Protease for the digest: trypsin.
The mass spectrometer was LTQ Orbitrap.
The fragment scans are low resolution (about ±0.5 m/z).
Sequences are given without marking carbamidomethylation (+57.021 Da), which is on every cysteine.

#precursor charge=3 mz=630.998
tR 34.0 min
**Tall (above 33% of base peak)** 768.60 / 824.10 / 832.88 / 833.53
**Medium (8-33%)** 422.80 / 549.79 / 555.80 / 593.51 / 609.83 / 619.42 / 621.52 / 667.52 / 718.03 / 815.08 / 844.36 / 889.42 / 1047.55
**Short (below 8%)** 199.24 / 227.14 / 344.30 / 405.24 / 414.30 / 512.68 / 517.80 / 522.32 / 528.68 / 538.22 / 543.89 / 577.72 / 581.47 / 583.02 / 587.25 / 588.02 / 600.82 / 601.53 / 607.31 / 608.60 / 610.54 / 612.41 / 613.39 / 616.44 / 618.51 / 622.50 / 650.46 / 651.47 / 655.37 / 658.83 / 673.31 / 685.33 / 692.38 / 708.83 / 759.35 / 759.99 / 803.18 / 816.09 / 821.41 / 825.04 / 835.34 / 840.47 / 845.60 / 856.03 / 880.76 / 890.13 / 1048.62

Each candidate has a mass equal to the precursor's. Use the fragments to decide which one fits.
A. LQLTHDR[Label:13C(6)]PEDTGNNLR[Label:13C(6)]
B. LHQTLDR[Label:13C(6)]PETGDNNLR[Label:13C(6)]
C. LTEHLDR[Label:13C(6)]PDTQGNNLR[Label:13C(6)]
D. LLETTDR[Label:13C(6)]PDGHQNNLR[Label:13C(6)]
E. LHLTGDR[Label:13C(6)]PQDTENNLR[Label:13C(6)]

(D)

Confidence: very strong
Peak identities:
m/z 199.24: a2
m/z 227.14: b2
m/z 422.80: y7 2+
m/z 522.32: y4
m/z 528.68: y9 2+
m/z 543.89: b10-H2O 2+
m/z 555.80: y14 3+
m/z 593.51: y15 3+
m/z 600.82: y10-H2O 2+
m/z 609.83: y10 2+
m/z 612.41: b11-H2O 2+
m/z 621.52: b11 2+
m/z 650.46: y5
m/z 651.47: y5 iso1
m/z 667.52: y11 2+
m/z 673.31: b6
m/z 685.33: b12 2+
m/z 718.03: y12 2+
m/z 759.35: y13-H2O 2+
m/z 768.60: y13 2+
m/z 824.10: y14-H2O 2+
m/z 832.88: y14 2+
m/z 844.36: y7
m/z 889.42: y15 2+
m/z 1047.55: b9
m/z 1048.62: b9 iso1